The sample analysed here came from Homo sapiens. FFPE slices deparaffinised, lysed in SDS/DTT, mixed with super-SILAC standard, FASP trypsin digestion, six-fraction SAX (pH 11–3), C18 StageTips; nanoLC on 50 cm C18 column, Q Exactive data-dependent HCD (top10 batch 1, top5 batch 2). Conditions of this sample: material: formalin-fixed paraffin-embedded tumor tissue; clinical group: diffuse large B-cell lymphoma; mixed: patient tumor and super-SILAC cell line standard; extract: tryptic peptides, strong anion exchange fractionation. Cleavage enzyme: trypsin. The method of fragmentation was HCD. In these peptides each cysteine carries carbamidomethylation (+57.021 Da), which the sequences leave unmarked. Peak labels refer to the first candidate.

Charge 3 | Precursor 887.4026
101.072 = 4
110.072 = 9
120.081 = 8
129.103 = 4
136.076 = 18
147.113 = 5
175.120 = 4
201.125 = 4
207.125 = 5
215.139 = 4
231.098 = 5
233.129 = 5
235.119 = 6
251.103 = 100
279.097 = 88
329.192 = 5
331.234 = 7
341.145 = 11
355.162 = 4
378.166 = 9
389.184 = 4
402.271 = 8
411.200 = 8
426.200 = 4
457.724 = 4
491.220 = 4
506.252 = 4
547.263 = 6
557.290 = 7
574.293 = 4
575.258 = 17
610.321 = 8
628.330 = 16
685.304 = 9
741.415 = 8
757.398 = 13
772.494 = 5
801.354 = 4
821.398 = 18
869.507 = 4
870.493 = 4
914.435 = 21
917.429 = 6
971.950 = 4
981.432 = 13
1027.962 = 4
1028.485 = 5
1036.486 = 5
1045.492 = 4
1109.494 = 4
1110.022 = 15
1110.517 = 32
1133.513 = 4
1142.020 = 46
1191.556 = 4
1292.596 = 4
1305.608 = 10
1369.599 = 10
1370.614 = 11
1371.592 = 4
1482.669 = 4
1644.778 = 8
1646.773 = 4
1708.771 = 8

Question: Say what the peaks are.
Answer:
ion	m/z
imm(Q)	101.07
imm(H)	110.07
imm(F)	120.08
imm(Y)	136.08
y1	175.12
int(PH-CO)	207.13
int(PH)	235.12
a2	251.10
b2	279.10
y3	329.19
int(PDQ)	341.15
b3	378.17
int(PYQ)	389.18
y7++	411.20
y8++	491.22
int(PDQPH)	575.26
y11++	685.30
y7-CH4SO	757.40
y7	821.40
y8-CH4SO	917.43
y16++	971.95
y8	981.43
y9-CH4SO	1045.49
y9	1109.49
y19-CH4SO++	1110.02
y19-CH4SO++ isotope	1110.52
y19-NH3++	1133.51
y19++	1142.02
y20++	1191.56
y11-CH4SO	1305.61
y11	1369.60
y11 isotope	1370.61
y12	1482.67
y14-CH4SO	1644.78
y14	1708.77

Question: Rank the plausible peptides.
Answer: DYVPDQPHPEIPYQCPM(ox)TFGPR (almost certain)